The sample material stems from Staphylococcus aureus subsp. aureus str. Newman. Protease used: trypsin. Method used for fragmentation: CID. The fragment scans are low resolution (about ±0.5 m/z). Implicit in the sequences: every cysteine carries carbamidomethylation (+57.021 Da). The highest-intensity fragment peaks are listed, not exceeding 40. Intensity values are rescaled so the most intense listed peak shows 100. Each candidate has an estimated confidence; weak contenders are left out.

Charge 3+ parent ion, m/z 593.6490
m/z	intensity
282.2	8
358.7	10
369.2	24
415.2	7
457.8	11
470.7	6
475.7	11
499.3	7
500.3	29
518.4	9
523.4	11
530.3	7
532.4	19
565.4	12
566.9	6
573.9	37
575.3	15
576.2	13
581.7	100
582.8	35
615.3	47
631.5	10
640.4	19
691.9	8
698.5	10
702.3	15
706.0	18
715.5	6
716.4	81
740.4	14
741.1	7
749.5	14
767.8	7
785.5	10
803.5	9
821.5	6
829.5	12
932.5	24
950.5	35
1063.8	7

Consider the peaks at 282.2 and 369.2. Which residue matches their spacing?
gap=87.0; residue=serine (S); residue mass=87.0

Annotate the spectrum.
282.2,y2 +PR[Label:13C(6)15N(4)]
369.2,y3 +S
500.3,y4 +M
615.3,y5 +D
716.4,y6 +T
358.7,y6++
829.5,y7 +I
415.2,y7++
530.3,y9++ +TE
821.5,b7
950.5,b8 +E
475.7,b8++
1063.8,b9 +I
532.4,b9++
640.4,b11++ +TD
706.0,b12++ +M
749.5,b13++ +S
470.7,y8-H2O++
691.9,y12-H2O++
803.5,b7-H2O
932.5,b8-H2O
523.4,b9-H2O++
573.9,b10-H2O++
631.5,b11-H2O++
740.4,b13-H2O++

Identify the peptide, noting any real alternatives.
#1 ELK[Label:13C(6)15N(2)]DLLTEITDMSPR[Label:13C(6)15N(4)] (0.99)

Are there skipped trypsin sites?
No missed cleavages.

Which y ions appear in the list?
y2, y3, y4, y5, y6, y7 and y9.

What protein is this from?
Alkyl hydroperoxide reductase subunit F (ahpF, A0A0H3KAU1), residues 35 to 49.

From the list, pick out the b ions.
b7, b8, b9, b11, b12 and b13.